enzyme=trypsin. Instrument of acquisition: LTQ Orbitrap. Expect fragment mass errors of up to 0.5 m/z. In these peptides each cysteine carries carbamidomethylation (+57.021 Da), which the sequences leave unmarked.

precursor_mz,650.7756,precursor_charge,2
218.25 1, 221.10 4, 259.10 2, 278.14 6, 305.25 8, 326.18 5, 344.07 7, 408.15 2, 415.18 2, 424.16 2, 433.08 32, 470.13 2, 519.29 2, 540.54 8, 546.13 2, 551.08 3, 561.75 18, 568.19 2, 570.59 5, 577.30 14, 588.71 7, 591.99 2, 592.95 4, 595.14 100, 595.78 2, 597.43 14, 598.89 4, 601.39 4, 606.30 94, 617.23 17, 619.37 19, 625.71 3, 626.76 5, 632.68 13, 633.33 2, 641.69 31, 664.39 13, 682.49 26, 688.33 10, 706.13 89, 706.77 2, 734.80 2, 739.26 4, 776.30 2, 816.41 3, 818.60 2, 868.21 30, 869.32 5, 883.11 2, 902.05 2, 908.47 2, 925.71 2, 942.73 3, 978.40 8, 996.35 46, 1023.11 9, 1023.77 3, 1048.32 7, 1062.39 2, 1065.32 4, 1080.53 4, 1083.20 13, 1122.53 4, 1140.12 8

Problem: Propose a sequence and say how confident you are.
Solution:
  GYGPGYSGEGASGAA	0.99

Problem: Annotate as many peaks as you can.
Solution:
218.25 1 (n/a), 221.10 4 (b2), 259.10 2 (n/a), 278.14 6 (b3), 305.25 8 (n/a), 326.18 5 (n/a), 344.07 7 (n/a), 408.15 2 (n/a), 415.18 2 (n/a), 424.16 2 (n/a), 433.08 32 (y6), 470.13 2 (n/a), 519.29 2 (n/a), 540.54 8 (n/a), 546.13 2 (n/a), 551.08 3 (n/a), 561.75 18 (n/a), 568.19 2 (n/a), 570.59 5 (n/a), 577.30 14 (b6-H2O), 588.71 7 (n/a), 591.99 2 (n/a), 592.95 4 (n/a), 595.14 100 (b6), 595.78 2 (n/a), 597.43 14 (n/a), 598.89 4 (n/a), 601.39 4 (n/a), 606.30 94 (n/a), 617.23 17 (n/a), 619.37 19 (y8), 625.71 3 (n/a), 626.76 5 (n/a), 632.68 13 (n/a), 633.33 2 (n/a), 641.69 31 (precursor-H2O++), 664.39 13 (n/a), 682.49 26 (n/a), 688.33 10 (n/a), 706.13 89 (y9), 706.77 2 (n/a), 734.80 2 (n/a), 739.26 4 (b8), 776.30 2 (n/a), 816.41 3 (n/a), 818.60 2 (n/a), 868.21 30 (b9), 869.32 5 (n/a), 883.11 2 (n/a), 902.05 2 (n/a), 908.47 2 (n/a), 925.71 2 (n/a), 942.73 3 (n/a), 978.40 8 (b11-H2O), 996.35 46 (b11), 1023.11 9 (y12), 1023.77 3 (n/a), 1048.32 7 (n/a), 1062.39 2 (n/a), 1065.32 4 (b12-H2O), 1080.53 4 (y13), 1083.20 13 (b12), 1122.53 4 (n/a), 1140.12 8 (b13)

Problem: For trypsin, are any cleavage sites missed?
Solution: There are none.

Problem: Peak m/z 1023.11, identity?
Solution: The peak at m/z 1023.11 is assigned to y12, which represents the last 12 residues (PGYSGEGASGAA), charge 1+.